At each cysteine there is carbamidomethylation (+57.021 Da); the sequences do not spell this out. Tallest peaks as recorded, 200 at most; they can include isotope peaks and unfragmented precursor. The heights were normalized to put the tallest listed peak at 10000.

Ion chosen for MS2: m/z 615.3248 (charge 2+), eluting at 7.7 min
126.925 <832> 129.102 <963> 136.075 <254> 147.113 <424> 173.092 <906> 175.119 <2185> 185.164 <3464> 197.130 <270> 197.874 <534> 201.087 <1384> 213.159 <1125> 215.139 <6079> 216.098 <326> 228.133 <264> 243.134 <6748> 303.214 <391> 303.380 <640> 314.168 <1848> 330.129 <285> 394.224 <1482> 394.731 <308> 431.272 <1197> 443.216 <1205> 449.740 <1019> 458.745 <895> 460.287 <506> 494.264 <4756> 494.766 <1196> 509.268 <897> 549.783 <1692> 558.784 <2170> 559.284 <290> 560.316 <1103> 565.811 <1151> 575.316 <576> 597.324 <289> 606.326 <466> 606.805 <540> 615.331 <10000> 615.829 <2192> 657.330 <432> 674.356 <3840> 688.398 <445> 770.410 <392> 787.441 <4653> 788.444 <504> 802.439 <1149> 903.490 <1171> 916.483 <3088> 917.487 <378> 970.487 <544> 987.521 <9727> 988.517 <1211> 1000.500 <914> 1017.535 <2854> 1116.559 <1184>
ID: LEAELNEQKR 90%
Modifications: none
Explained intensity: 79%
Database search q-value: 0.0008
Source protein: Uncharacterized protein (AWC38_SpisGene1471, A0A2B4SYK6)
Taxon: Stylophora pistillata
Precursor neutral mass: 1228.635 Da
Order taken from the database: none
Ion assignments: 173.09 int EA-CO | 175.12 y_1+ | 201.09 int EA | 215.14 a_2+ | 228.13 int LN | 243.13 b_2+ | 303.21 y_2+ | 314.17 b_3+ | 330.13 int EAE | 394.22 y_6++ | 431.27 y_3+ | 443.22 b_4+ | 449.74 y_7-H2O++ | 458.75 y_7++ | 494.26 y_8++ | 494.77 y_8++ 13C | 549.78 y_9-H2O++ | 558.78 y_9++ | 559.28 y_9++ 13C | 560.32 y_4+ | 606.33 parent-H2O++ | 615.33 parent++ | 615.83 parent++ 13C | 657.33 y_5-NH3+ | 674.36 y_5+ | 770.41 y_6-NH3+ | 787.44 y_6+ | 788.44 y_6+ 13C | 916.48 y_7+ | 917.49 y_7+ 13C | 970.49 y_8-NH3+ | 987.52 y_8+ | 988.52 y_8+ 13C | 1116.56 y_9+

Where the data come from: Organism: Stylophora pistillata. Sample details: material: whole body tissue; treatment: seawater pCO2 ~940 ppm; time: 62 days; medium: seawater at 28 C; method: Q Exactive HF, label-free. Digestion of the proteins employed trypsin. Fragmentation used: HCD.